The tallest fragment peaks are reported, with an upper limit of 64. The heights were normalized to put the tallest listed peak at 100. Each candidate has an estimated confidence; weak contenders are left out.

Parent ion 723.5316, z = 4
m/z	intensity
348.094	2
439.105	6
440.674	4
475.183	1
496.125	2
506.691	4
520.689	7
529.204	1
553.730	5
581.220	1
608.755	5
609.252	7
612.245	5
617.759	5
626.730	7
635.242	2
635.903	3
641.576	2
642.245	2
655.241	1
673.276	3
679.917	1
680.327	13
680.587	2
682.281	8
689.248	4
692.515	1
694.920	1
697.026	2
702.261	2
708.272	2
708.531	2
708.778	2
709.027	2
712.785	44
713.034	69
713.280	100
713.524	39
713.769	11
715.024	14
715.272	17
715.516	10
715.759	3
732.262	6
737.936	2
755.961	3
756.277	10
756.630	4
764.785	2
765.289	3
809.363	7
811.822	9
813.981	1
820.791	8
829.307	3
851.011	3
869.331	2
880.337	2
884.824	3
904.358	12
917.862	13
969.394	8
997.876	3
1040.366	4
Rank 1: (+43.01)-HC(+57.02)DGLRDC(+57.02)PDGSDEQHC(+57.02)EPFC(+57.02)TR
Match probability: 80%
Runners-up: none of these 20%
Measured neutral mass: 2890.097 Da
What each peak is:
917.862: y15^2
680.327: y5
904.358: y22^3
756.277: b13-NH3^2
811.822: y13^2
969.394: y7
682.281: y10^2
820.791: b14-NH3^2
520.689: b8-NH3^2
609.252: y9-NH3^2
626.730: b10-NH3^2
809.363: y6
612.245: y15^3
608.755: y9-H2O^2
617.759: y9^2
553.730: y8^2
1040.366: b8-NH3
440.674: b7-NH3^2
884.824: b15-NH3^2
829.307: b14^2
673.276: y10-H2O^2
851.011: y21^3
997.876: y16^2
755.961: y18^3
869.331: y14^2
641.576: b16^3
880.337: b7-NH3
764.785: b13^2
737.936: b18^3
635.242: b10^2
529.204: b8^2
694.920: b17^3
655.241: b11-NH3^2

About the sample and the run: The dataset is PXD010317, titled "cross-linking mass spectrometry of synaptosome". The sample comes from Mus musculus. Conditions of this sample: run type: fraction series; strain: C57BL/6; material: cerebellum; extract: synaptosome fraction; treatment: DSSO cross-linking; fraction: SCX fraction 18. Proteolytic enzyme: trypsin. The peptide ions were fragmented by CID; the mass spectrometer was LTQ Orbitrap Elite.